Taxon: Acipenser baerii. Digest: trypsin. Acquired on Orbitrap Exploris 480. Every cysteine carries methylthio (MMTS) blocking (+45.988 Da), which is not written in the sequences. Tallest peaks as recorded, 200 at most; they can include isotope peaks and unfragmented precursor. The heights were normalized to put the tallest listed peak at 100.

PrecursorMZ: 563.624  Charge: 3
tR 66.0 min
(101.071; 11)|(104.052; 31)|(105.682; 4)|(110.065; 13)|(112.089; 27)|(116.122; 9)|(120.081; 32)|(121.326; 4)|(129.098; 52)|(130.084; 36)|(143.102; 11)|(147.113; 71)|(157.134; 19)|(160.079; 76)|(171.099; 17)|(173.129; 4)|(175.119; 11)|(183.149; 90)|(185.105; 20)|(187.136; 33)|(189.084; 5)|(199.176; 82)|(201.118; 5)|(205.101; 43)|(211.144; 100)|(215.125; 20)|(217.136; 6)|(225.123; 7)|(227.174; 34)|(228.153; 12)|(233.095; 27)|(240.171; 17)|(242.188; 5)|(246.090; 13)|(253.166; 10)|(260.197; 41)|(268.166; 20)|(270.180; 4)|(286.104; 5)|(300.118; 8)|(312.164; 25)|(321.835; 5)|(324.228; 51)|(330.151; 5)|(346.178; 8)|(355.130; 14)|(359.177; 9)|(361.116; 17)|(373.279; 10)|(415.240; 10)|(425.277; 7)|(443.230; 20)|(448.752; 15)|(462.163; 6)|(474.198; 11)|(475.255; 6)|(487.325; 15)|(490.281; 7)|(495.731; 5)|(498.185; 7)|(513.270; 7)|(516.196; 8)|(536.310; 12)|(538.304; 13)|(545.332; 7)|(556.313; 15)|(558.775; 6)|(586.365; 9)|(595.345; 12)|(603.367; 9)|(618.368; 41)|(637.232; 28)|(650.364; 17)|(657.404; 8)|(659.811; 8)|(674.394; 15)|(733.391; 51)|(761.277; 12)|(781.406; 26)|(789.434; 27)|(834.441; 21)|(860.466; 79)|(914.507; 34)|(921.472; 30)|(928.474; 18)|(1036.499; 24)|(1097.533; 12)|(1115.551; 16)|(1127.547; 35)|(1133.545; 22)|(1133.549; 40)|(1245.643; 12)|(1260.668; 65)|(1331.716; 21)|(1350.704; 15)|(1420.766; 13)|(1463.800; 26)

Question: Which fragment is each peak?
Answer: 147.113 y1 +K, 260.197 y2 +L, 373.279 y3 +I, 487.325 y4 +N, 618.368 y5 +M, 733.391 y6 +D, 834.441 y7 +T, 921.472 y8 +S, 1036.499 y9 +D, 1133.549 y10 +P, 233.095 b2 +MT, 330.151 b3 +P, 443.230 b4 +I, 556.313 b5 +L, 130.084 y1-17, 242.188 y2-18, 1115.551 y10-18, 538.304 b5-18, 205.101 a2, 415.240 a4, 300.118 int(PDS), 324.228 int(PIL), 359.177 int(MNI), 361.116 int(DMN), 425.277 int(TPIL), 462.163 int(TDMN), 474.198 int(DMNI), 516.196 int(PDSTD), 536.310 int(PILPD), 104.052 Imm-M

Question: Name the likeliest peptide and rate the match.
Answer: MTPILPDSTDMNILK - 0.99

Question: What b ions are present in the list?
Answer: b2, b3, b4 and b5.

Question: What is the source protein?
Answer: Vitellogenin (EOD39_12989, A0A662YPP2, Acipenser ruthenus), residues 924 to 938.

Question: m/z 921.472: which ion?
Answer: At m/z 921.472: y8, corresponding to the last 8 residues (STDMNILK), charge 1+.